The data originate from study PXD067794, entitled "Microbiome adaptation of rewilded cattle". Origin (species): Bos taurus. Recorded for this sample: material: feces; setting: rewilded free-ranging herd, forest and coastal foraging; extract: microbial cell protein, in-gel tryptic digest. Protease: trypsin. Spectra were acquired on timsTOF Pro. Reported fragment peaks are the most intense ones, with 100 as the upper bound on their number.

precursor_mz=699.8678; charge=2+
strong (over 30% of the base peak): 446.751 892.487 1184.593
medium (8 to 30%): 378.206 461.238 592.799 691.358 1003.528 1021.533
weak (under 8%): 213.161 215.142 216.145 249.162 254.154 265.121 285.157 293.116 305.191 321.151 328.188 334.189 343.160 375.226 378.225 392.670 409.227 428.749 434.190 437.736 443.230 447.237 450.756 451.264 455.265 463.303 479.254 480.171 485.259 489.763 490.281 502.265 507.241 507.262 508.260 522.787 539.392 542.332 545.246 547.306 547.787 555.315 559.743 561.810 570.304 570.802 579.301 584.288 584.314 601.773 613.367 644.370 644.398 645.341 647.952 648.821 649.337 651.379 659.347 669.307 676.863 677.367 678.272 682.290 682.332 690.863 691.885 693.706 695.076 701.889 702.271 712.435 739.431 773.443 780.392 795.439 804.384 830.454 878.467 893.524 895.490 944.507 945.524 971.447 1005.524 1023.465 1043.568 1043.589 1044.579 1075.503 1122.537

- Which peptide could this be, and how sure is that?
  - TIYT[Formyl]PGSTVLYR - 0.90

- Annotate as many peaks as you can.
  {"213.161": "internal VL", "215.142": "b2", "321.151": "y2-NH3", "343.160": "internal PGST", "378.206": "b3", "437.736": "y8-H2O^2", "446.751": "y8^2", "451.264": "y3", "502.265": "y9-H2O^2", "507.241": "b4", "555.315": "internal PGSTVL", "584.288": "y10-NH3^2", "592.799": "y10^2", "649.337": "y11^2", "651.379": "y5", "690.863": "prec-H2O^2", "691.358": "prec-NH3^2", "795.439": "y7", "892.487": "y8", "1003.528": "y9-H2O", "1021.533": "y9", "1184.593": "y10"}

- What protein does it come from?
  Complement C3 (C3, Q2UVX4), residues 136 to 147.

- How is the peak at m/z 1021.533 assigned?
  That peak, m/z 1021.533, is y9: the last 9 residues (TPGSTVLYR), charge 1+.